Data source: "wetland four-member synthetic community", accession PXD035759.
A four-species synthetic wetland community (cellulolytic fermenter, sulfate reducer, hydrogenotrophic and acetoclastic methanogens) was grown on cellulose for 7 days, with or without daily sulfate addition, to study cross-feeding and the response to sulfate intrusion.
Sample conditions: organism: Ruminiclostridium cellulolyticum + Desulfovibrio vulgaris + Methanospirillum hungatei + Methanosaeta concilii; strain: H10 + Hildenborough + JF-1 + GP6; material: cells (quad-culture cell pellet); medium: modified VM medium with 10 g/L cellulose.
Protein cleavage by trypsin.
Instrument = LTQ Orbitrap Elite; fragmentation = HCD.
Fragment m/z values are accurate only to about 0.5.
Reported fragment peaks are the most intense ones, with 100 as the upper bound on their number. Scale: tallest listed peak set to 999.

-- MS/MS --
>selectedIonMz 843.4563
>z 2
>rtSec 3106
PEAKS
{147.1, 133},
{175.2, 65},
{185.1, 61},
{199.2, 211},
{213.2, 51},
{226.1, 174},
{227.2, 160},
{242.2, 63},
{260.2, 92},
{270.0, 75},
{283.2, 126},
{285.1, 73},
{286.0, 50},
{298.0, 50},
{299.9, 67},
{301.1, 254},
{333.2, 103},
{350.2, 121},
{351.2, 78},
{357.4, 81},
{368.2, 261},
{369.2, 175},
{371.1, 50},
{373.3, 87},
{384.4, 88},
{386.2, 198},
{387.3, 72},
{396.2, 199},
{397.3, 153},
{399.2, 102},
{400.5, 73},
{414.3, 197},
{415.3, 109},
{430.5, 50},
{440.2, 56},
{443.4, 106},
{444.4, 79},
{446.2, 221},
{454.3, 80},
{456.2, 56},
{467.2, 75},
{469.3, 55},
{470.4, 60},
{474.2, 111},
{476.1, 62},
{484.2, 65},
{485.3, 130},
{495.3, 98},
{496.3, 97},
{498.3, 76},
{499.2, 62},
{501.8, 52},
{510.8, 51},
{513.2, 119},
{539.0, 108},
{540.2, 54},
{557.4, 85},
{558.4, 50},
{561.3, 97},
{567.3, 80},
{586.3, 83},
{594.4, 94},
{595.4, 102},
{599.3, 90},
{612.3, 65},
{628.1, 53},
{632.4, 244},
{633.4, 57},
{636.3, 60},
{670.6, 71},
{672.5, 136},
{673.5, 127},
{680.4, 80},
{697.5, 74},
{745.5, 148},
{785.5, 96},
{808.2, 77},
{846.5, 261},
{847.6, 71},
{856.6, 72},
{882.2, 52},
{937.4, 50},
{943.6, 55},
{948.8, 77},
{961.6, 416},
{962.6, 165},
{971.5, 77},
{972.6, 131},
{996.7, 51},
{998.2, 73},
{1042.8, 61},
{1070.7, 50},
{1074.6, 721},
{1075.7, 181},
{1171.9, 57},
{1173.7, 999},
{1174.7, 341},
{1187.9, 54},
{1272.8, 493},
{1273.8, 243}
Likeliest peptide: ENGLVVLDTIADISAR 99%
Modifications: none
Chemical formula: C72H124N20O26
Calculated mass: 1684.8996 Da
Backbone bonds with an ion: 12 of 15
Stretches of unproven order: E1-G3, S14-A15
Fragment ions: y(1) (175.2), b(2)-H2O (226.1), b(3)-H2O (283.2), b(3) (301.1), y(3) (333.2), a(4) (386.2), b(4)-H2O (396.2), b(4) (414.3), y(4) (446.2), a(5) (485.3), b(5)-H2O (495.3), b(5) (513.2), y(5) (561.3), b(6)-H2O (594.4), b(6)-NH3 (595.4), b(6) (612.3), y(6) (632.4), y(6) 13C (633.4), a(7) (697.5), y(7) (745.5), y(8) (846.5), y(8) 13C (847.6), y(9)-H2O (943.6), y(9) (961.6), y(9) 13C (962.6), y(10) (1074.6), y(10) 13C (1075.7), y(11) (1173.7), y(11) 13C (1174.7), y(12) (1272.8), y(12) 13C (1273.8)